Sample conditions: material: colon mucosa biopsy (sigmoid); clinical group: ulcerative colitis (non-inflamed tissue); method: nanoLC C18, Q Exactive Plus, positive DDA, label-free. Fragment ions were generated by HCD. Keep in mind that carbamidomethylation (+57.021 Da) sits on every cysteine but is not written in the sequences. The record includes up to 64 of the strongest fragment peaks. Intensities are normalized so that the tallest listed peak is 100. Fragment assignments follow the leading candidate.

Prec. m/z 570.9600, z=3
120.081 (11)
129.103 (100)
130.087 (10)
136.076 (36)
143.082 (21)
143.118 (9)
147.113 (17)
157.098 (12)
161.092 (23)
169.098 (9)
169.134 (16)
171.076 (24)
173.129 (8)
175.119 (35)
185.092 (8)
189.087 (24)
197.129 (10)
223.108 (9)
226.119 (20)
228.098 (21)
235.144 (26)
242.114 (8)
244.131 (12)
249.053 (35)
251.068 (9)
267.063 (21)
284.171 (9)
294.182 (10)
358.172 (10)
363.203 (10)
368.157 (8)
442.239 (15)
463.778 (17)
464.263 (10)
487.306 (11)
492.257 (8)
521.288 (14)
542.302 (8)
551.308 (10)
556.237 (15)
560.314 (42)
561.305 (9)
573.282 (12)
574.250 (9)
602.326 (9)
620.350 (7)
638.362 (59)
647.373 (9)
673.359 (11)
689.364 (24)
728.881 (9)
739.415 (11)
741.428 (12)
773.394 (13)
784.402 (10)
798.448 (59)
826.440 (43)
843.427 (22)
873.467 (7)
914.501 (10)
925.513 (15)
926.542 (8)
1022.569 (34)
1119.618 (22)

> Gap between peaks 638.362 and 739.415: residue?
The gap comes to 101.053. The residue that fits is threonine (T), residue mass 101.048.

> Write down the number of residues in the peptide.
The peptide has 18 residues.

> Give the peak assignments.
y(1) at 147.113, y(2) at 284.171, y(4) at 442.239, y(6) at 638.362, y(7) at 739.415, y(8) at 826.440, y(9) at 925.513, y(10) at 1022.569, y(11) at 1119.618, y(11)²⁺ at 560.314, b(2) at 189.087, y(1)-H2O at 129.103, y(1)-NH3 at 130.087, y(6)-H2O at 620.350, y(11)-H2O²⁺ at 551.308, b(2)-H2O at 171.076, b(3)-H2O at 228.098, b(7)-H2O at 574.250, a(2) at 161.092, int(PPV) at 294.182, int(PVTGH) at 492.257

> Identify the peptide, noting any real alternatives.
* STGSTASPPVSTPVTGHK (99%)